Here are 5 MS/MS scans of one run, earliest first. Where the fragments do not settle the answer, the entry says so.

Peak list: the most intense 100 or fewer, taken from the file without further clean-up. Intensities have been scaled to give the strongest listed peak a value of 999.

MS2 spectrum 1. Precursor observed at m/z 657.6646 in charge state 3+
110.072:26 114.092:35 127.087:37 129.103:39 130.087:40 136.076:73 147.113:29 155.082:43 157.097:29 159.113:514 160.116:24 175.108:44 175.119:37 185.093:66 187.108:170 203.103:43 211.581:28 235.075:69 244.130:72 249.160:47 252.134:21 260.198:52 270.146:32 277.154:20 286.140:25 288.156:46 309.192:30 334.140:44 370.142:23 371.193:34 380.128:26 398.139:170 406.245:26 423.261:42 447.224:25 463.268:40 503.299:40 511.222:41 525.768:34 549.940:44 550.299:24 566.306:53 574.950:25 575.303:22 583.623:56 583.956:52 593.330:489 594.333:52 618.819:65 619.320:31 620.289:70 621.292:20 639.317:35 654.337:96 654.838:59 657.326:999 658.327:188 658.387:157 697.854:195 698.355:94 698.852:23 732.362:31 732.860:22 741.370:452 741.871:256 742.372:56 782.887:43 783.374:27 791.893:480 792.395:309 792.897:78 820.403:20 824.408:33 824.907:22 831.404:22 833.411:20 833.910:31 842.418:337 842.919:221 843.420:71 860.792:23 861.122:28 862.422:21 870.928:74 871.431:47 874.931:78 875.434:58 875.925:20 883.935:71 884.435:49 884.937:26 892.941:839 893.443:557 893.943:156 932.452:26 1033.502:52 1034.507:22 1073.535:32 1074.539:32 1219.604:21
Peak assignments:
175.12 → y1 +R
525.77 → y10^2
575.30 → y11^2 +V
618.82 → y12^2 +S
654.34 → y13^2 +A
697.85 → y14^2 +S
741.37 → y15^2 +S
791.89 → y16^2 +T
842.42 → y17^2 +T
892.94 → y18^2 +T
187.11 → b2 +SV
288.16 → b3 +T
831.40 → y8-NH3
932.45 → y9-NH3
1033.50 → y10-NH3
1219.60 → y12-NH3
732.36 → y15-H2O^2
782.89 → y16-H2O^2
783.37 → y16-NH3^2
833.41 → y17-H2O^2
833.91 → y17-NH3^2
883.94 → y18-H2O^2
270.15 → b3-H2O
371.19 → b4-H2O
159.11 → a2
175.11 → int(TT-CO)
185.09 → int(TT-H2O)
203.10 → int(TT)
160.12 → a2 M+1
619.32 → y12^2 M+1
654.84 → y13^2 M+1
698.36 → y14^2 M+1
698.85 → y14^2 M+2
732.86 → y15-H2O^2 M+1
741.87 → y15^2 M+1
742.37 → y15^2 M+2
792.40 → y16^2 M+1
792.90 → y16^2 M+2
842.92 → y17^2 M+1
843.42 → y17^2 M+2
884.44 → y18-H2O^2 M+1
884.94 → y18-H2O^2 M+2
893.44 → y18^2 M+1
893.94 → y18^2 M+2
1034.51 → y10-NH3 M+1
Proposed peptide: SVTTTSSASVTTTSNASGRR [99%]
Calculated monoisotopic mass: 1969.9665 Da
Precursor error: +2.8 ppm
Backbone bonds with an ion: 10 of 19
Organism: Homo sapiens
Precursor neutral mass: 1969.972 Da

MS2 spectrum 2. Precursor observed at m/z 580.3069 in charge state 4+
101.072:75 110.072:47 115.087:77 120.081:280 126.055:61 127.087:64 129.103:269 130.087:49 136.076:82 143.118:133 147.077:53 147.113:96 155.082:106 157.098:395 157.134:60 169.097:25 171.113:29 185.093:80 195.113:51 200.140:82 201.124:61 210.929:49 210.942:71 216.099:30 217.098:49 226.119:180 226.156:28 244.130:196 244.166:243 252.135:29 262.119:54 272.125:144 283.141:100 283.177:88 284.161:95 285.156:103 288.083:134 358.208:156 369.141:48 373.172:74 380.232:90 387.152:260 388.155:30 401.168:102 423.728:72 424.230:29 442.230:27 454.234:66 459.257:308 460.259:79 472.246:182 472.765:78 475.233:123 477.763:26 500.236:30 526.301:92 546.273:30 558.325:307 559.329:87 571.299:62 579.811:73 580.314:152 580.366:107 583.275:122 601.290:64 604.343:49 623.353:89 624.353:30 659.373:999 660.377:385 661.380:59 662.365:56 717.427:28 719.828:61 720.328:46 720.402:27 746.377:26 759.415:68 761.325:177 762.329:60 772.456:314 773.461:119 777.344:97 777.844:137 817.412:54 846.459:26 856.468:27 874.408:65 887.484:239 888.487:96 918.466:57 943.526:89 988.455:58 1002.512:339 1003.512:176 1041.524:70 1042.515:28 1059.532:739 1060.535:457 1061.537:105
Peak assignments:
147.11 → y1 +K
244.17 → y2 +P
358.21 → y3 +N
459.26 → y4 +T
558.33 → y5 +V
659.37 → y6 +T
772.46 → y7 +L
887.48 → y8 +D
1002.51 → y9 +D
1059.53 → y10 +G
129.10 → y1-H2O
130.09 → y1-NH3
226.16 → y2-H2O
442.23 → y4-NH3
1041.52 → y10-H2O
580.31 → p^4
143.12 → int(GI-CO)
157.10 → int(VG)
171.11 → int(GI)
201.12 → int(TV)
216.10 → int(TN)
272.13 → int(VGD)
285.16 → int(ANV)
288.08 → int(GDD)
387.15 → int(VGDD)
401.17 → int(GDDL)
120.08 → Imm-F
388.16 → int(VGDD) M+1
460.26 → y4 M+1
559.33 → y5 M+1
660.38 → y6 M+1
661.38 → y6 M+2
773.46 → y7 M+1
888.49 → y8 M+1
1003.51 → y9 M+1
1060.54 → y10 M+1
1061.54 → y10 M+2
Proposed peptide: SKFTANVGIQ(deam)IVGDDLTVTNPK [35%] or SKFTAN(deam)VGIQIVGDDLTVTNPK [35%] or SKFTANVGIQIVGDDLTVTNPK with an M+1 precursor [20%]
Organism: Homo sapiens
Precursor neutral mass: 2317.198 Da

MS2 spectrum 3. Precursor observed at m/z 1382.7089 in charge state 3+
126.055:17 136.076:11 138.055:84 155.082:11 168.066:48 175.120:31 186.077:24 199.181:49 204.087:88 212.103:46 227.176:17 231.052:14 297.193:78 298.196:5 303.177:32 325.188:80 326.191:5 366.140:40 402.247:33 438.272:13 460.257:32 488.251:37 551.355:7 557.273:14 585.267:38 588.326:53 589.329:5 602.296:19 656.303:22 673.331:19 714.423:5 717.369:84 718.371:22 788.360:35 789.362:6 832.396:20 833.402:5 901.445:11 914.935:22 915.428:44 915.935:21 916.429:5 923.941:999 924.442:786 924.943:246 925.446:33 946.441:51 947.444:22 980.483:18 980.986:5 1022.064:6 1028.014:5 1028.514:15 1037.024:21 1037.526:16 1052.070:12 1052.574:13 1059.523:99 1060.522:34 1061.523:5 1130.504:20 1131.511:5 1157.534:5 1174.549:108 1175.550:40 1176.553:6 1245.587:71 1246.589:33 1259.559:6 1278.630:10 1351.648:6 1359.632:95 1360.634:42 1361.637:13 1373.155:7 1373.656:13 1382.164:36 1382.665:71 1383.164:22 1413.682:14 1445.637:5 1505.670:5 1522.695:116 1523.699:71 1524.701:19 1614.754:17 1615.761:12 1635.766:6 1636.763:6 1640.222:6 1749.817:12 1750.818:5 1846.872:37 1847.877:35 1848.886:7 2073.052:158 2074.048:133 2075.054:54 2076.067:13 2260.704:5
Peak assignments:
175.12 → y1 +R
303.18 → y2 +Q
402.25 → y3 +V
588.33 → y4 +W
717.37 → y5 +E
832.40 → y6 +D
946.44 → y7 +N
1059.52 → y8 +L
1174.55 → y9 +D
1245.59 → y10 +A
227.18 → b2 +LL
1505.67 → y12-H2O
915.43 → y16-H2O^2
1028.51 → y18-H2O^2
199.18 → a2
212.10 → int(PGG)
325.19 → int(IPGG)
488.25 → int(PGGIY)
136.08 → Imm-Y
326.19 → int(IPGG) M+1
589.33 → y4 M+1
718.37 → y5 M+1
833.40 → y6 M+1
915.94 → y16-H2O^2 M+1
916.43 → y16-H2O^2 M+2
947.44 → y7 M+1
1060.52 → y8 M+1
1061.52 → y8 M+2
1175.55 → y9 M+1
1176.55 → y9 M+2
1246.59 → y10 M+1
Proposed peptide: LLLM(ox)ATLAGALASSSKEENRIIPGGIYDADLNDEWVQR [90%]
Calculated monoisotopic mass: 4145.1103 Da
Precursor error: -1.3 ppm
Backbone bonds with an ion: 11 of 37
Organism: Homo sapiens
Precursor neutral mass: 4145.105 Da

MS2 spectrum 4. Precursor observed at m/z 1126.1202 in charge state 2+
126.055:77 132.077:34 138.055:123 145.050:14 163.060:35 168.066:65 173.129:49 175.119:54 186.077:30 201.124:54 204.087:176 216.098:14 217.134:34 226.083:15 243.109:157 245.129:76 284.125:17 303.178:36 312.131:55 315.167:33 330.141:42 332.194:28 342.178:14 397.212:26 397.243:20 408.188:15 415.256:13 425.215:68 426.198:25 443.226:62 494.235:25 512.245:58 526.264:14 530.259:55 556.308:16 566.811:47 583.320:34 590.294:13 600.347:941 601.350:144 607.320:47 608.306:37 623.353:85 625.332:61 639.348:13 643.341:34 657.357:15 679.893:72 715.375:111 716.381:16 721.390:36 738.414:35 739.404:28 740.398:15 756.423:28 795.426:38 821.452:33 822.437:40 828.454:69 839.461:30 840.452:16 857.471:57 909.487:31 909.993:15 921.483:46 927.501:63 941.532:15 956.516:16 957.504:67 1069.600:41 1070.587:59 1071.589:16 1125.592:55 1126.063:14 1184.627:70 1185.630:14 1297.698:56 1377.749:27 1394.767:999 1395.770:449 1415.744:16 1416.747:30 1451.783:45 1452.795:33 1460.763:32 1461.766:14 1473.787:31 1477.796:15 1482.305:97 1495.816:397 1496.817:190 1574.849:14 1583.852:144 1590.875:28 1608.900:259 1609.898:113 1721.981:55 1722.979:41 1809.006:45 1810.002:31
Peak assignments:
175.12 → y1 +R
303.18 → y2 +Q
600.35 → y5 +PSI
715.38 → y6 +D
828.45 → y7 +I
957.50 → y8 +Q(deam)
1070.59 → y9 +L
1184.63 → y10 +N
1394.77 → y12 +PL
1495.82 → y13 +T
1608.90 → y14 +L
1721.98 → y15 +L
1809.01 → y16 +S
201.12 → b2 +TV
315.17 → b3 +N
443.23 → b4 +Q
530.26 → b5 +S
643.34 → b6 +L
756.42 → b7 +L
857.47 → b8 +T
583.32 → y5-NH3
1377.75 → y12-NH3
1477.80 → y13-H2O
1590.88 → y14-H2O
425.22 → b4-H2O
426.20 → b4-NH3
512.25 → b5-H2O
625.33 → b6-H2O
738.41 → b7-H2O
739.40 → b7-NH3
839.46 → b8-H2O
840.45 → b8-NH3
173.13 → a2
216.10 → int(QS)
243.11 → int(NQ)
312.13 → int(NQS-H2O)
330.14 → int(NQS)
342.18 → int(VNQ)
415.26 → int(SLLT)
601.35 → y5 M+1
716.38 → y6 M+1
1071.59 → y9 M+1
1185.63 → y10 M+1
1395.77 → y12 M+1
1496.82 → y13 M+1
1609.90 → y14 M+1
1722.98 → y15 M+1
1810.00 → y16 M+1
Proposed peptide: TVNQSLLTPLNLQ(deam)IDPSIQR [65%] or TVNQSLLTPLN(deam)LQIDPSIQR [35%]
Organism: Homo sapiens
Precursor neutral mass: 2250.226 Da

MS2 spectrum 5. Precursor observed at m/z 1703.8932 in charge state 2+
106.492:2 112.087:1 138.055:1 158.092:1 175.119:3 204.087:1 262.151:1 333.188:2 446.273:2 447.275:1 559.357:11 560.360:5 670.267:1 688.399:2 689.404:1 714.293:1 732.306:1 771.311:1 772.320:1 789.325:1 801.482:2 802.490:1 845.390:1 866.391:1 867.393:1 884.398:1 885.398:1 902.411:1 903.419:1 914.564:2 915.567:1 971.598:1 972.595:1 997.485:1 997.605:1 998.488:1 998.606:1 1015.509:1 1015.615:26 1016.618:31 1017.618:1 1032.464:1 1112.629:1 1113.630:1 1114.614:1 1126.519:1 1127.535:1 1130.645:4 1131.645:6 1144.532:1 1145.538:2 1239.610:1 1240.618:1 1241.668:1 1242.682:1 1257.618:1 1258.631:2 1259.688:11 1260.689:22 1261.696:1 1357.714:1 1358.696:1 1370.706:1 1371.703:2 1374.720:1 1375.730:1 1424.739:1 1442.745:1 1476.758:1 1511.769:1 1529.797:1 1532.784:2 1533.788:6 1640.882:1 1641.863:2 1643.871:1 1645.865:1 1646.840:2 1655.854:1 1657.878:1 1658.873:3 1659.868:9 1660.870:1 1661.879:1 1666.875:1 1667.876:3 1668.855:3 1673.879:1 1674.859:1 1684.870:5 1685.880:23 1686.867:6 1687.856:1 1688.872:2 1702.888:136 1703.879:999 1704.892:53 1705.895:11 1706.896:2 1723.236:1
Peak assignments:
175.12 → y1 +R
262.15 → y2 +S
333.19 → y3 +A
446.27 → y4 +L
559.36 → y5 +I
688.40 → y6 +E
801.48 → y7 +I
914.56 → y8 +L
158.09 → y1-NH3
1241.67 → b10-H2O
1703.88 → p^2
112.09 → Imm-R-NH3
447.28 → y4 M+1
560.36 → y5 M+1
689.40 → y6 M+1
802.49 → y7 M+1
915.57 → y8 M+1
Proposed peptide: (ac)-TVLYDVQELRRAMKGAGTDEGC(cam)LIEILASR [90%]
Calculated monoisotopic mass: 3405.7385 Da
Precursor error: +9.8 ppm
Backbone bonds with an ion: 8 of 29
Organism: Homo sapiens
Precursor neutral mass: 3405.772 Da

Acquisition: Organism of origin: Homo sapiens. The study compares the metaproteome (human and bacterial proteins) of chewing-stimulated saliva from patients with periodontitis, patients with dental caries and orally healthy individuals, with 10 subjects per group. Each saliva sample was analysed once by shotgun proteomics. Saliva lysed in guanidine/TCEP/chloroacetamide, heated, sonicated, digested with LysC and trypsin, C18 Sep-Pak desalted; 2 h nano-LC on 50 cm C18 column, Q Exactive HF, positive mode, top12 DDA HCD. The method of fragmentation was HCD.